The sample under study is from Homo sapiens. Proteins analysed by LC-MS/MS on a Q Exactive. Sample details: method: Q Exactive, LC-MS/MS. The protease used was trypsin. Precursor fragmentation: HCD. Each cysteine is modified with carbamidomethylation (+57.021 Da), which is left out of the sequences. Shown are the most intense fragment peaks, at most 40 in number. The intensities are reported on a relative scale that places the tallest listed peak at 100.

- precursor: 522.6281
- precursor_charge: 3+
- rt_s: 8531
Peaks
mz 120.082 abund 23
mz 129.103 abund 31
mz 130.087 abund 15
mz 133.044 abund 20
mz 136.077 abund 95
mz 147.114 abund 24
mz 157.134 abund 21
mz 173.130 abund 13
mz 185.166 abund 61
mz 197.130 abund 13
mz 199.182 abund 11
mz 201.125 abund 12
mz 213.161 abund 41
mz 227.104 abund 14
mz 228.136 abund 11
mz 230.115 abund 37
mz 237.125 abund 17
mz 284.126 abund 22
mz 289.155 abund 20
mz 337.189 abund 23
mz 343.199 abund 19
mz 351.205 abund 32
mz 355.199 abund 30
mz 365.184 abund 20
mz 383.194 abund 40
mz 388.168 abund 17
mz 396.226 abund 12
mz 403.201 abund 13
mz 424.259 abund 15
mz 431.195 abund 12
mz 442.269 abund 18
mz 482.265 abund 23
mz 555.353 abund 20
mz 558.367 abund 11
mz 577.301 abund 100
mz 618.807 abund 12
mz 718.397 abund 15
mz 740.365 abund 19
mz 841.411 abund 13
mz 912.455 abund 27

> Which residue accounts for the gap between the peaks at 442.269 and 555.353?
Gap: 113.084 | Match: leucine or isoleucine (L/I) | Residue mass: 113.084

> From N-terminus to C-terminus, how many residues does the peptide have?
Residue count: 14.

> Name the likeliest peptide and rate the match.
VLTQLVATYPQ(deam)GFK - 99%

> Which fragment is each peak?
y1 = 147.11, y3 = 351.21, y5 = 577.30, y5++ = 289.16, y6 = 740.37, y7 = 841.41, y8 = 912.46, b2 = 213.16, b4 = 442.27, b5 = 555.35, y1-H2O = 129.10, y1-NH3 = 130.09, b4-H2O = 424.26, a2 = 185.17, internal PQ(deam) = 227.10, internal TQ = 230.12, internal PQ(deam)G = 284.13, internal LTQ = 343.20, internal PQ(deam)GF = 431.20, immonium F = 120.08, immonium Y = 136.08

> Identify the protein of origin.
Cytochrome P450 4F2 (CYP4F2, P78329), residues 76 to 89.

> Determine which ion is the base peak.
m/z 577.301 is due to y5, that is, the last 5 residues (PQGFK), charge 1+.

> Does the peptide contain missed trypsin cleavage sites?
None.